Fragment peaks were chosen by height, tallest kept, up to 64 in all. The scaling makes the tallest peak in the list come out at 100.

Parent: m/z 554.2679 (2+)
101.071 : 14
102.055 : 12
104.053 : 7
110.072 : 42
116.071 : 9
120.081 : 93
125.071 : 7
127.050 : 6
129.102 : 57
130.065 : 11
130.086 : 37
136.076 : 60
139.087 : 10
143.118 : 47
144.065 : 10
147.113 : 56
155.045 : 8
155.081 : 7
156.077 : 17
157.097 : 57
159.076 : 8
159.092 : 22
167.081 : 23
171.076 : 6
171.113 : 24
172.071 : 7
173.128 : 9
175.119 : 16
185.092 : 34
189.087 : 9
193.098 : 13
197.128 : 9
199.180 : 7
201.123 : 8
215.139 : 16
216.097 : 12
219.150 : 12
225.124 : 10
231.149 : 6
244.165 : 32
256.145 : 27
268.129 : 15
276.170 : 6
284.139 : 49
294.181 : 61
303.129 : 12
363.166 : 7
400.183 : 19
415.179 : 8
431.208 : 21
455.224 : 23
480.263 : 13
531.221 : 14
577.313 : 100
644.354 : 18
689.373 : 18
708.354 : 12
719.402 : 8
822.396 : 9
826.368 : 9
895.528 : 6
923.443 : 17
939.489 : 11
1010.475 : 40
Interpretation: PSTNMPWFK (0.99)
PTMs: none
Monoisotopic mass: 1106.5219 Da
Intensity explained: 61%
Cleavages seen: 8 of 8
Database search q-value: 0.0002
Protein: Elongation factor 1-alpha 1 (eEF1alpha1, P08736)
Residues: 204-212
Cleavage: one end was not made by the enzyme
Residues whose order the peaks leave open: none
Marked peaks:
101.071 : 14 = none
102.055 : 12 = none
104.053 : 7 = Imm-M
110.072 : 42 = none
116.071 : 9 = none
120.081 : 93 = Imm-F
125.071 : 7 = none
127.050 : 6 = none
129.102 : 57 = y1-H2O
130.065 : 11 = none
130.086 : 37 = y1-NH3
136.076 : 60 = none
139.087 : 10 = none
143.118 : 47 = none
144.065 : 10 = none
147.113 : 56 = y1
155.045 : 8 = none
155.081 : 7 = none
156.077 : 17 = none
157.097 : 57 = a2
159.076 : 8 = none
159.092 : 22 = Imm-W
167.081 : 23 = b2-H2O
171.076 : 6 = internal ST-H2O
171.113 : 24 = none
172.071 : 7 = none
173.128 : 9 = none
175.119 : 16 = none
185.092 : 34 = b2
189.087 : 9 = internal ST
193.098 : 13 = none
197.128 : 9 = none
199.180 : 7 = none
201.123 : 8 = none
215.139 : 16 = none
216.097 : 12 = internal TN
219.150 : 12 = none
225.124 : 10 = none
231.149 : 6 = none
244.165 : 32 = none
256.145 : 27 = internal PW-CO
268.129 : 15 = b3-H2O
276.170 : 6 = y2-H2O
284.139 : 49 = internal PW
294.181 : 61 = y2
303.129 : 12 = internal STN
363.166 : 7 = none
400.183 : 19 = b4
415.179 : 8 = internal MPW
431.208 : 21 = internal PWF
455.224 : 23 = none
480.263 : 13 = y3
531.221 : 14 = b5
577.313 : 100 = y4
644.354 : 18 = none
689.373 : 18 = none
708.354 : 12 = y5
719.402 : 8 = none
822.396 : 9 = y6
826.368 : 9 = none
895.528 : 6 = none
923.443 : 17 = y7
939.489 : 11 = none
1010.475 : 40 = y8

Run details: Species sampled: Drosophila melanogaster. Proteins were proteolysed with trypsin. Instrument: Q Exactive; fragmentation: HCD.